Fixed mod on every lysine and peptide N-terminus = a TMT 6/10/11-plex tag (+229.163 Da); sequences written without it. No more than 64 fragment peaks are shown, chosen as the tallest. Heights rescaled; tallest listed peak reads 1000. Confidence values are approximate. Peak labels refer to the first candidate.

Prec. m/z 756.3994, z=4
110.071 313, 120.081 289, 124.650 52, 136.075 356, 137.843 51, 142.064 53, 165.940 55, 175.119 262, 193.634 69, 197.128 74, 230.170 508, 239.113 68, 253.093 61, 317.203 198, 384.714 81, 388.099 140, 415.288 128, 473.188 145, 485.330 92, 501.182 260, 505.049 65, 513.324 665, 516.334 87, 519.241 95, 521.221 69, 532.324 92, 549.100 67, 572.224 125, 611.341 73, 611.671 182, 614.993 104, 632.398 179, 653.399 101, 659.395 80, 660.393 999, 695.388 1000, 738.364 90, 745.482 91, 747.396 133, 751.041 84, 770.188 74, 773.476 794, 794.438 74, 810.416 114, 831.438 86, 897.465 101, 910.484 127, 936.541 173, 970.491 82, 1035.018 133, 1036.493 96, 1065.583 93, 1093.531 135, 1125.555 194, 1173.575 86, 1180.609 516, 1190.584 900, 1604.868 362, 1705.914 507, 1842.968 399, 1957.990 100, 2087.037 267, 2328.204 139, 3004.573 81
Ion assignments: 175.12 = y(1) +R, 532.32 = y(4) +PLF, 695.39 = y(5) +Y, 810.42 = y(6) +D, 1093.53 = y(9) +GPE, 1190.58 = y(10) +P, 1604.87 = y(12) +GK, 1705.91 = y(13) +T, 1842.97 = y(14) +H, 614.99 = y(14)(3+), 1957.99 = y(15) +D, 2087.04 = y(16) +E, 1125.56 = y(17)(2+) +Y, 317.20 = b(1) +S, 513.32 = b(3) +PV, 660.39 = b(4) +F, 773.48 = b(5) +L, 936.54 = b(6) +Y, 1065.58 = b(7) +E, 1180.61 = b(8) +D, 611.67 = b(12)(3+), 2328.20 = b(17), 970.49 = y(15)-H2O(2+), 1035.02 = y(16)-H2O(2+), 485.33 = a(3), 632.40 = a(4), 745.48 = a(5), 197.13 = internal PV, 239.11 = internal HT, 253.09 = internal DH, 415.29 = internal GK, 516.33 = internal TGK, 521.22 = internal LYED, 110.07 = Imm-H, 120.08 = Imm-F, 136.08 = Imm-Y, 230.17 = whole tag
Putative peptide: SPVFLYEDHTGKPGPEDYPLFR [secure]
Formula: C136[13C]8H210N30[15N]2O39 | Calculated mass: 3021.5642 Da | Bonds covered: 15 of 21 | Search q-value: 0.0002 | Neutral mass: 3021.568 Da | Residues the ladder does not order: P2-V3, G11-K12, G14-E16, P19-F21

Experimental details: The sample analysed here came from Canis lupus familiaris. Recorded for this sample: strain: MDCK-II. Protease for the digest: trypsin. Analysis was carried out on Orbitrap Fusion Lumos.